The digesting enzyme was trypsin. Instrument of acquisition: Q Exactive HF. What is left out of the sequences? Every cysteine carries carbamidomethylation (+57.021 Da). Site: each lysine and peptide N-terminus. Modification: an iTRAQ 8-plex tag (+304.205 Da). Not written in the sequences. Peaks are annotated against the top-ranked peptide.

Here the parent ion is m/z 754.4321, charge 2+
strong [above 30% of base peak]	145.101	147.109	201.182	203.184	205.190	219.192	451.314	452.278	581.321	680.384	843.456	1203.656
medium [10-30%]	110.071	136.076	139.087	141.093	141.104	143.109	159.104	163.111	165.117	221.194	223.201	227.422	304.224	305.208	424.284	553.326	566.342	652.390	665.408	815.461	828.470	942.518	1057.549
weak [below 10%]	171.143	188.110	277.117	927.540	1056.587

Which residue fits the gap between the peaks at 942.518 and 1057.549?
The two peaks differ by 115.031; this matches aspartate (D), residue mass 115.027.

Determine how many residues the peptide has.
7 residues long.

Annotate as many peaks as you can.
451.314 y_1, 566.342 y_2, 665.408 y_3, 828.470 y_4, 927.540 y_5, 1056.587 y_6, 452.278 b_1, 581.321 b_2, 680.384 b_3, 843.456 b_4, 942.518 b_5, 1057.549 b_6, 424.284 a_1, 553.326 a_2, 652.390 a_3, 815.461 a_4, 136.076 immonium Y, 305.208 intact tag

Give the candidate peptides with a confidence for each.
1) FEVYVDK	99%

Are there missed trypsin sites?
Missed sites: 0.